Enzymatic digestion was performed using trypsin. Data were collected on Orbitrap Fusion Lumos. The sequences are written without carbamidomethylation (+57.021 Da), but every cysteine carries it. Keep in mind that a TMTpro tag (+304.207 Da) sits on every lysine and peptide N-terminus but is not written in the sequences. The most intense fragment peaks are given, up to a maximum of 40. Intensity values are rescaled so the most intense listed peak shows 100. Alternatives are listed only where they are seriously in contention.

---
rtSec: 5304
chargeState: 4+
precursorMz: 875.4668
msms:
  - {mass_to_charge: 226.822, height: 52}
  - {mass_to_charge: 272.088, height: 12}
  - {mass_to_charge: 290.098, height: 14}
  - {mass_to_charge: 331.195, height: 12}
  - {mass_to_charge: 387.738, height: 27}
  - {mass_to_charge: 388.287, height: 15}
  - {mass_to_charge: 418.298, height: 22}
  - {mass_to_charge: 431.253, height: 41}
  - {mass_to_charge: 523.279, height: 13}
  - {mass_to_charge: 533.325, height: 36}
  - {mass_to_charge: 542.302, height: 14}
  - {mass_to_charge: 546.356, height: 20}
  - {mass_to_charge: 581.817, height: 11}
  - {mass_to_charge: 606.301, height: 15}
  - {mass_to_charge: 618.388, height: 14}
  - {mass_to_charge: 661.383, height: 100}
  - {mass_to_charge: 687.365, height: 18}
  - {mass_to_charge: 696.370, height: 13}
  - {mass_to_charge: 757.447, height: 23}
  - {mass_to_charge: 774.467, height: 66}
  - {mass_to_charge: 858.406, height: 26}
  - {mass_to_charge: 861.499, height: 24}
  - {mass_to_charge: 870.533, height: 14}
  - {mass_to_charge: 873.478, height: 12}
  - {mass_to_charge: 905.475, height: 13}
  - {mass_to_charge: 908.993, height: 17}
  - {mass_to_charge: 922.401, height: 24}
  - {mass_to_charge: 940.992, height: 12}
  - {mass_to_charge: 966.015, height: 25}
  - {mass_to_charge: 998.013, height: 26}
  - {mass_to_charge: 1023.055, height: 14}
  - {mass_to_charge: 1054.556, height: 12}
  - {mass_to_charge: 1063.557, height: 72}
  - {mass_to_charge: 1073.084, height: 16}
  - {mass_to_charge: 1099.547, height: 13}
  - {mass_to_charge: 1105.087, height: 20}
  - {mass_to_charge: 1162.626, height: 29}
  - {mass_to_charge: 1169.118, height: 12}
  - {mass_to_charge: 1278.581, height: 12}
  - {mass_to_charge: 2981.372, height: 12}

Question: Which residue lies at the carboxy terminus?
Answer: Residue: arginine (R).

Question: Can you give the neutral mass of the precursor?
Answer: The neutral mass is 3497.838 Da, from (m/z − 1.00728) × 4.

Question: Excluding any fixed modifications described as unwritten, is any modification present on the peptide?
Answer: Yes, report oxidation on M25.

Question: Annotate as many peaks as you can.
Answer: 606.301 y5 | 922.401 y8 | 1278.581 y11 | 905.475 y13(2+) | 940.992 y14(2+) | 998.013 y15(2+) | 1054.556 y16(2+) | 1105.087 y17(2+) | 1169.118 y18(2+) | 418.298 b1 | 533.325 b2 | 661.383 b3 | 774.467 b4 | 861.499 b5 | 1063.557 b7 | 1162.626 b8 | 542.302 y5-64 | 858.406 y8-64 | 1099.547 y10-64 | 873.478 y13-64(2+) | 908.993 y14-64(2+) | 966.015 y15-64(2+) | 1073.084 y17-64(2+) | 757.447 b4-17 | 272.088 internal SSD-18 | 290.098 internal SSD | 618.388 internal NAK

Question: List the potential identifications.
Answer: IDQLSSDVQTLNAKVDQLSNDVNAM(ox)R
Match probability: 99%

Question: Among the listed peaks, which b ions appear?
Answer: b1, b2, b3, b4, b5, b7 and b8.